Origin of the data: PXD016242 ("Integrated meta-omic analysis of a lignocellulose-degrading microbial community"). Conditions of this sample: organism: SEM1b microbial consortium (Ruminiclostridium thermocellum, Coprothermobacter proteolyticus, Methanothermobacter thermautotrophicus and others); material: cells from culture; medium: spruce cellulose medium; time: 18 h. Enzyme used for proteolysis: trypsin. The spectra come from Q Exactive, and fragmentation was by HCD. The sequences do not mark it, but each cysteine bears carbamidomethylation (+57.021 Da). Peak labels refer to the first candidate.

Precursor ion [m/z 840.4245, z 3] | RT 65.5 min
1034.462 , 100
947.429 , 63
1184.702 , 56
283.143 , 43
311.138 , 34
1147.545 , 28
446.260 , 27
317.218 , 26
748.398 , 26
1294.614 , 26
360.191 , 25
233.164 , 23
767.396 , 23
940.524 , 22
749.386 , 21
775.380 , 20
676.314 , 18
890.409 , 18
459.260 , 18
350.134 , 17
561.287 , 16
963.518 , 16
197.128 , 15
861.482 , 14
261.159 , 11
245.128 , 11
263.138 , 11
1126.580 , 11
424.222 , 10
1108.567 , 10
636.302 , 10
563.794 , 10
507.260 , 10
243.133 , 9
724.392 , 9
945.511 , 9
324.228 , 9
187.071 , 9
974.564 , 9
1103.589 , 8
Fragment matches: int. EG = 187.071, int. PV = 197.128, int. FL-CO = 233.164, int. LE = 243.133, int. FL = 261.159, int. VY = 263.138, a_2 = 283.143, b_2 = 311.138, y_3 = 317.218, int. PVY = 360.191, b_3 = 424.222, y_4 = 446.260, int. PVYV = 459.260, y_5 = 561.287, b_5-H2O = 636.302, y_6 = 676.314, b_6-H2O = 749.386, b_6 = 767.396, y_7 = 775.380, y_8 = 890.409, b_8-H2O = 945.511, y_9 = 947.429, b_8 = 963.518, y_10 = 1034.462, b_9-H2O = 1108.567, b_9 = 1126.580, y_11 = 1147.545, y_12 = 1294.614
Sequence: YFLETLPVYVFISGDVDDEGIK (firm)
Chemical formula: C119H175N23O37; Matched intensity: 76%; Bonds covered: 15 of 21; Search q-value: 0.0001; Neutral mass: 2518.252 Da; Residues the ladder does not order: Y1-F2, E4-L6, P7-V8, G20-K22